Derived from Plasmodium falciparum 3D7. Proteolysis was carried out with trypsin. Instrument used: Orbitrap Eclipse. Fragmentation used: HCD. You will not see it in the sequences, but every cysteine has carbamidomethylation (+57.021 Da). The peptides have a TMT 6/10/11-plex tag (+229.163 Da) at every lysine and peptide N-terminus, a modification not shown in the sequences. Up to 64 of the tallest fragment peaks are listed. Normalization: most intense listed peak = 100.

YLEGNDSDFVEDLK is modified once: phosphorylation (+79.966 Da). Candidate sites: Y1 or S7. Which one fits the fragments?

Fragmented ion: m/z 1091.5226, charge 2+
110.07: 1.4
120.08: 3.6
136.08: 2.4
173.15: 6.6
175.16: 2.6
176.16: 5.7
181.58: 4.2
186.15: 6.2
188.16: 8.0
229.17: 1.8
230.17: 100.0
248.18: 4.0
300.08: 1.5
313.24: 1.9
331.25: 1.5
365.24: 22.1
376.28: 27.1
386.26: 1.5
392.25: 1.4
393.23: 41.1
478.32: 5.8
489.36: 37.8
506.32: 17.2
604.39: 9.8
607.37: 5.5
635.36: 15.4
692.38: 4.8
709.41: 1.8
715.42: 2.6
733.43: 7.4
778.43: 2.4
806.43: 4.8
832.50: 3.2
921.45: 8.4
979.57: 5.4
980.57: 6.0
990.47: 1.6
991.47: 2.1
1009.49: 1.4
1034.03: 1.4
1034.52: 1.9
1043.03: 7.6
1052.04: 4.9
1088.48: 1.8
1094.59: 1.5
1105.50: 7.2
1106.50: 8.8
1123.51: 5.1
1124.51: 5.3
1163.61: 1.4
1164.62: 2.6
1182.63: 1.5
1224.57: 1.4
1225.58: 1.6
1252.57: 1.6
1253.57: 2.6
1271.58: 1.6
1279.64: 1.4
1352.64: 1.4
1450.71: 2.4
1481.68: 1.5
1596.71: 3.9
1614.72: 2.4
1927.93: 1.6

The evidence from b1 at 393.23, b2 at 506.32 and b3 at 635.36 fits S7 and not Y1. Localized to S7: YLEGNDS[Phospho]DFVEDLK.

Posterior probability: 0.99
Annotation: 376.28 [y1]; 489.36 [y2]; 604.39 [y3]; 733.43 [y4]; 832.50 [y5]; 979.57 [y6]; 1094.59 [y7]; 393.23 [b1]; 506.32 [b2]; 635.36 [b3]; 692.38 [b4]; 806.43 [b5]; 921.45 [b6]; 715.42 [y4-H2O]; 1163.61 [y8-H3PO4]; 990.47 [b7-H3PO4]; 1105.50 [b8-H3PO4]; 1252.57 [b9-H3PO4]; 365.24 [a1]; 478.32 [a2]; 607.37 [a3]; 778.43 [a5]; 120.08 [imm F]; 136.08 [imm Y]; 230.17 [intact tag]; 980.57 [y6 iso1]; 1106.50 [b8-H3PO4 iso1]